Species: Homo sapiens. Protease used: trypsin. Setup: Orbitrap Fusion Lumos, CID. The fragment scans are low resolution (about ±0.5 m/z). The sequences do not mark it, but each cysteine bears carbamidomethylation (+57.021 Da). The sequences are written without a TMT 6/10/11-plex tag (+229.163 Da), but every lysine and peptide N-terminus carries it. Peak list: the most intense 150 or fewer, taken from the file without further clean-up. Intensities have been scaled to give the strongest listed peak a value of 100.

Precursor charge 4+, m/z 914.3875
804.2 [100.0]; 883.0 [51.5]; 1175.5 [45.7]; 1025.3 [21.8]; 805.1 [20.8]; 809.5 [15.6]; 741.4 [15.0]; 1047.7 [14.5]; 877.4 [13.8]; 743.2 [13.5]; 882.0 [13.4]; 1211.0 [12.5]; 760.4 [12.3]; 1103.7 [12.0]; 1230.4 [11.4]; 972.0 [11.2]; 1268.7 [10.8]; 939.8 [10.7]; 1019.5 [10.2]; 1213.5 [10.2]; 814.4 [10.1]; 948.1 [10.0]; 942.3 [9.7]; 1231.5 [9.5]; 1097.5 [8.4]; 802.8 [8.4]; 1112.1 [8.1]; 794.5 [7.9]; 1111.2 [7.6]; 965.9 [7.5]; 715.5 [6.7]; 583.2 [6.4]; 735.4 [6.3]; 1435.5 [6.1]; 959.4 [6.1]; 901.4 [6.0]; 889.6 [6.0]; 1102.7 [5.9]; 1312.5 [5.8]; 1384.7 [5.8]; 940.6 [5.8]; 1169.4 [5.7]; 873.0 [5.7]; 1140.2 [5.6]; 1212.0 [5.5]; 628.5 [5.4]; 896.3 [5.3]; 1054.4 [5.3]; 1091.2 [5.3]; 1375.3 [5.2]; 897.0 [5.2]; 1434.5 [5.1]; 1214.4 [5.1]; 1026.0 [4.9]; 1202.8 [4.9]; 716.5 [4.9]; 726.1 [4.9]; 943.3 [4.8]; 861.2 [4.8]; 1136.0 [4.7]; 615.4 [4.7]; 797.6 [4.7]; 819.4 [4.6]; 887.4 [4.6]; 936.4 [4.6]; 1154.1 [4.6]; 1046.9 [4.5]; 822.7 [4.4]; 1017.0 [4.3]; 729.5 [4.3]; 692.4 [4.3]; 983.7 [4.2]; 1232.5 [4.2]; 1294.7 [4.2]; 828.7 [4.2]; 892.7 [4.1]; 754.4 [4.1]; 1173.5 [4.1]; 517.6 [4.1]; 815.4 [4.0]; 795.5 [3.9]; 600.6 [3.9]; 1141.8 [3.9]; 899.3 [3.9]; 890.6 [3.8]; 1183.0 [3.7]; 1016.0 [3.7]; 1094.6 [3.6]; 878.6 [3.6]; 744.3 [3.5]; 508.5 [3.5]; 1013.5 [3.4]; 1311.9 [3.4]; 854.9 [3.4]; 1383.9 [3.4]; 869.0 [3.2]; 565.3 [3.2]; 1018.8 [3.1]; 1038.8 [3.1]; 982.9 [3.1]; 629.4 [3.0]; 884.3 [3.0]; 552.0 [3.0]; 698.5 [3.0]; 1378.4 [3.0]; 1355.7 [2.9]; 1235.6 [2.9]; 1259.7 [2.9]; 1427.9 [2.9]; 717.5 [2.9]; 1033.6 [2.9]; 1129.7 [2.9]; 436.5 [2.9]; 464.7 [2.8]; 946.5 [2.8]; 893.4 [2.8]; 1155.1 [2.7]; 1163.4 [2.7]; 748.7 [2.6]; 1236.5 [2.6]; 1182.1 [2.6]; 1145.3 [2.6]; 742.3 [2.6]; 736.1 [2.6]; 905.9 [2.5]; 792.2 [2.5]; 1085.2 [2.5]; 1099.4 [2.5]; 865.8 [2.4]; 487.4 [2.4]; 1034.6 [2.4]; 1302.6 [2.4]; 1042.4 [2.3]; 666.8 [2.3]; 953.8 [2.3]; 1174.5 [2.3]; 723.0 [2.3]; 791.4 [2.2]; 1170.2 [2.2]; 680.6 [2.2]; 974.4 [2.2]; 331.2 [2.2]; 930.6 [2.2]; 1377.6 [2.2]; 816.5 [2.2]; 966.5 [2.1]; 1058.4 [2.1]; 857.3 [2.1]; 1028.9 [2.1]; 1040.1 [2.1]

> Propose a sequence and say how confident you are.
TPSLSSSGSSDGGTRPSSSQQGFGDDEACSM(ox)DTN
ID confidence: 99%
Not ruled out: n/a

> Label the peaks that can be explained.
583.2	y5
628.5	b4
715.5	b5
743.2	y6
744.3	y6 isotope
804.2	b15++
814.4	y7
815.4	y7 isotope
889.6	b7
890.6	b7 isotope
939.8	b18++
946.5	b8
1033.6	b9
1034.6	b9 isotope
1058.4	y9
1213.5	b23++ or y11-NH3
1230.4	y11
1231.5	y11 isotope
1235.6	b11
1236.5	b11 isotope
1434.5	y13

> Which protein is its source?
Ubiquitin carboxyl-terminal hydrolase 4 (USP4, Q13107), residues 930 to 963.

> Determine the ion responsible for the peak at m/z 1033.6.
The signal at m/z 1033.6 is annotated b9: the first 9 residues (TPSLSSSGS), charge 1+.

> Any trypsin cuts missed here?
None.